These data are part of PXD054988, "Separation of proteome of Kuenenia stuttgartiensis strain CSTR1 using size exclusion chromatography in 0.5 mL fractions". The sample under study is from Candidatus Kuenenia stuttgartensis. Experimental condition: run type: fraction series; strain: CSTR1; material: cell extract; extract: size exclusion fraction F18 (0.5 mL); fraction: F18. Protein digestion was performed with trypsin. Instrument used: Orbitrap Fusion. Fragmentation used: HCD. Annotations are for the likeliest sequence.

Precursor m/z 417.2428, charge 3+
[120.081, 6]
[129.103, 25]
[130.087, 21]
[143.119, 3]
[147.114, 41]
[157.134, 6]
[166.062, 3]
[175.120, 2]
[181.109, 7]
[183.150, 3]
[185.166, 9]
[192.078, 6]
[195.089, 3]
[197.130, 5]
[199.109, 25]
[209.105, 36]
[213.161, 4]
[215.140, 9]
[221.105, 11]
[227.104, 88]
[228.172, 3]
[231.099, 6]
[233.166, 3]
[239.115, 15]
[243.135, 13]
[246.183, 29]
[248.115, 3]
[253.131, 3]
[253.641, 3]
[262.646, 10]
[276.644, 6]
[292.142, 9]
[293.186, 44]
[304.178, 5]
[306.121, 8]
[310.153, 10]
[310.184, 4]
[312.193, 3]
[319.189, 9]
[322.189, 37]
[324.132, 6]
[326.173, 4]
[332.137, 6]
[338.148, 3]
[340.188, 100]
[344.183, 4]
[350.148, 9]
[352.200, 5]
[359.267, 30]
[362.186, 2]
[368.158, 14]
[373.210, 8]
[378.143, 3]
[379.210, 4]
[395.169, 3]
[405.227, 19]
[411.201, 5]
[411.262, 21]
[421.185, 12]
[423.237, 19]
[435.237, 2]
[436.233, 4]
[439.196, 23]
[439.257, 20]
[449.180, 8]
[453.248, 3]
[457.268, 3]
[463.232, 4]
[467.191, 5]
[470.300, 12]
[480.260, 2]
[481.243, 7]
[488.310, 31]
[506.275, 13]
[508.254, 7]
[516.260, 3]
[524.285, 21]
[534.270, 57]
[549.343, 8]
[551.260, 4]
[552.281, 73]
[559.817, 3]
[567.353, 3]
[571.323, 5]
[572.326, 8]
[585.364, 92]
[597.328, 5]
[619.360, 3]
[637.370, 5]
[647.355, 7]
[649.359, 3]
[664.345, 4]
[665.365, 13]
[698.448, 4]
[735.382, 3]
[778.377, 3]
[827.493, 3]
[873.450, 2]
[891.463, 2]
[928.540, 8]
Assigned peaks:
- 147.114: y1
- 246.183: y2
- 359.267: y3
- 488.310: y4
- 585.364: y5
- 293.186: y5^2+
- 698.448: y6
- 827.493: y7
- 928.540: y8
- 310.184: y8^3+
- 322.189: b3
- 423.237: b4
- 552.281: b5
- 276.644: b5^2+
- 665.365: b6
- 891.463: b8
- 129.103: y1-18
- 130.087: y1-17
- 228.172: y2-18
- 470.300: y4-18
- 567.353: y5-18
- 559.817: y10-18^2+
- 304.178: b3-18
- 405.227: b4-18
- 534.270: b5-18
- 647.355: b6-18
- 873.450: b8-18
- 157.134: a2
- 524.285: a5
- 637.370: a6
- 181.109: internal AH-28
- 185.166: internal LV-28
- 199.109: internal PE-28
- 209.105: internal AH
- 213.161: internal LV
- 215.140: internal EI-28
- 221.105: internal HT-18
- 227.104: internal PE
- 231.099: internal TE
- 239.115: internal HT
- 243.135: internal EI
- 292.142: internal AHT-18
- 310.153: internal AHT
- 326.173: internal TEI-18
- 340.188: internal EIP
- 344.183: internal TEI
- 350.148: internal HTE-18
- 368.158: internal HTE
- 439.196: internal AHTE
- 439.257: internal PELV
- 481.243: internal HTEI
Candidate: IAHTEIPELVK
Confidence in the match: 99%
Calculated monoisotopic mass: 1248.7078 Da
Mass error: -1.0 ppm
Explained intensity: 81%
Cleavages seen: 8 of 10
Protein match: Trigger factor (tig, Q1PW16)
Protein positions: 198-208
Organism: Kuenenia stuttgartiensis
Precursor neutral mass: 1248.707 Da